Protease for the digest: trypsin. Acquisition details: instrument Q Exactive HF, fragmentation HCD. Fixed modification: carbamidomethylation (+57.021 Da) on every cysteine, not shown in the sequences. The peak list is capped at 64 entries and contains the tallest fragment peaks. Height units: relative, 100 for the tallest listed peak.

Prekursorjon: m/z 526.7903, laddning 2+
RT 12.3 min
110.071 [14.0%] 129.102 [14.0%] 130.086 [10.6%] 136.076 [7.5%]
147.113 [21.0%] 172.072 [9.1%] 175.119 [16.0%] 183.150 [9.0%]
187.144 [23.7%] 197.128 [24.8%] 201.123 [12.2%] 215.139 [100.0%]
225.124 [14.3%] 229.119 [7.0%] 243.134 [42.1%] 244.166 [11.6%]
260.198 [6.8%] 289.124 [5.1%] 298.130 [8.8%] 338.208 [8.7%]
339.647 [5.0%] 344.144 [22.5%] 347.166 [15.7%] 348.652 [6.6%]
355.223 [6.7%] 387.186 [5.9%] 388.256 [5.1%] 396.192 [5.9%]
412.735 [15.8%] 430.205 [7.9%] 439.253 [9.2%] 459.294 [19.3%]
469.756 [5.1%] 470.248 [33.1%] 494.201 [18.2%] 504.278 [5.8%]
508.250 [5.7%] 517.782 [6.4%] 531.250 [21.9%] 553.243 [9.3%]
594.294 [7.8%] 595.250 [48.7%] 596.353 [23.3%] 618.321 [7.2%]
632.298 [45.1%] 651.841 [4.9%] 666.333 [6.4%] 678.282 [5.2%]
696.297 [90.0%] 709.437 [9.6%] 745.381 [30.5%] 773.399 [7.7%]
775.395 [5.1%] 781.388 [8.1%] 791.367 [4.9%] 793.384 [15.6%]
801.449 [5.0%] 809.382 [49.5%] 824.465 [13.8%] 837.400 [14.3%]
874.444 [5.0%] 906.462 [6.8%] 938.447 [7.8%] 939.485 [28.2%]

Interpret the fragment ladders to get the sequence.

The precursor is at m/z 526.7903, its charge is 2+, and its neutral mass is 1051.566 Da.

y ladder, read from the C-terminal end, beginning with water plus a proton (19.018):
y1 147.113: +128.095 = K
y2 260.198: +113.085 = L/I
y3 388.256: +128.058 = Q
y4 459.294: +71.038 = A
y5 596.353: +137.059 = H
y6 709.437: +113.084 = L/I
y7 824.465: +115.028 = D
y8 939.485: +115.020 = D
Whole peptide (MH+) minus the last y ion: 113.09 = L/I

The b ladder begins at 1.007 (a proton) and is read from the N-terminus:
b2 229.119: +228.112 = perhaps D + L/I, or E + V, or M + P (order unknown)
b3 344.144: +115.025 = D
b5 594.294: +250.150 = perhaps H + L/I (order unknown)
b7 793.384: +199.090 = perhaps A + Q (order unknown)
b8 906.462: +113.078 = L/I
Interval from the last b ion to the full peptide (MH+ less H2O): 128.10 = K

Matched to LDDLHAQIK, 1051.566 Da calc. Note that the steps do not separate L from I.

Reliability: 0.99
Annotation: 110.071 [immonium H] | 129.102 [y1-H2O] | 130.086 [y1-NH3] | 147.113 [y1] | 201.123 [a2] | 229.119 [b2] | 260.198 [y2] | 344.144 [b3] | 355.223 [y6++] | 388.256 [y3] | 412.735 [y7++] | 459.294 [y4] | 470.248 [y8++] | 517.782 [precursor-H2O++] | 594.294 [b5] | 596.353 [y5] | 709.437 [y6] | 793.384 [b7] | 824.465 [y7] | 906.462 [b8] | 939.485 [y8]
Probable co-eluting peptide: ELLTTM[Oxidation]GDR/2 at m/z 526.26, with 175.119 [y1] | 243.134 [b2] | 347.166 [y3] | 494.201 [y4] | 595.250 [y5] | 696.297 [y6] | 809.382 [y7]